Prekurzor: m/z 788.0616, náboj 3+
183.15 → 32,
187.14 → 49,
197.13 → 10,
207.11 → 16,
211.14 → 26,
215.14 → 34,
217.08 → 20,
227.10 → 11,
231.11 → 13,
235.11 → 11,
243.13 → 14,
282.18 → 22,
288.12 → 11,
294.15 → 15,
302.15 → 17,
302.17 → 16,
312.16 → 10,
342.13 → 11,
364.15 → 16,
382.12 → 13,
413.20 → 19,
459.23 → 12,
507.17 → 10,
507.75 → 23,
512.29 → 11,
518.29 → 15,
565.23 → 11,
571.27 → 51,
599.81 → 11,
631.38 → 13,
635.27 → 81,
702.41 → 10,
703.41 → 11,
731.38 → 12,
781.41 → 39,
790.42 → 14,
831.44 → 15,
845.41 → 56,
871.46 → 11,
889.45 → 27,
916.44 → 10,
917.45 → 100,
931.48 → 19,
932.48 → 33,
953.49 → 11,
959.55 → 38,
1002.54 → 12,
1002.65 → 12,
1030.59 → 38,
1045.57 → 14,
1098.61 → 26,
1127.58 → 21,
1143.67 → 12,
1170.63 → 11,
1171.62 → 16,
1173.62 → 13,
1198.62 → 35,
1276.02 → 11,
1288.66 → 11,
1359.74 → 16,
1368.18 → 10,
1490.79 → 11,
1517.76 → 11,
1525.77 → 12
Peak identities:
- y2+, 294.15
- y5+, 635.27
- y7+, 845.41
- y8+, 916.44
- b6+, 731.38
- b8+, 917.45
- b8++, 459.23
- b9++, 507.75
- b10+, 1127.58
- b11+, 1198.62
- b11++, 599.81
- b14+, 1517.76
- y5-CH4SO+, 571.27
- y7-CH4SO+, 781.41
- y9-CH4SO+, 953.49
- a8+, 889.45
- a11+, 1170.63
- PLA internal, 282.18
- TGE internal, 288.12
- PED internal, 342.13
Ranked matches:
1. FRQPTTGEPLAFTAPLPEDM[+15.9949]K (90%)
Modifications: oxidation on M20
Theoretical neutral mass: 2361.1675 Da
Mass error: -1.9 ppm
Explained intensity: 43%
Cleavages seen: 9 of 20
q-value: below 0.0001
From protein: Pseudouridine synthase (rluD, Q8KCW1)
Species: Chlorobaculum tepidum
Looks chimeric with: TLSEIAGSLAIQTAAK, 2+, precursor 787.44. Ions: b2+ 215.14, b3+ 302.17, y5+ 518.29, y6+ 631.38, y10+ 959.55, y11+ 1030.59, y12+ 1143.67, y14+ 1359.74

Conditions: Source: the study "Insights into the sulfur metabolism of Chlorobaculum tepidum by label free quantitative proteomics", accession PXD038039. Sample: Chlorobaculum tepidum TLS. Recorded for this sample: material: whole cell lysate; time: 40 hours post incubation. Cleavage enzyme: trypsin. Fragmentation was done with HCD.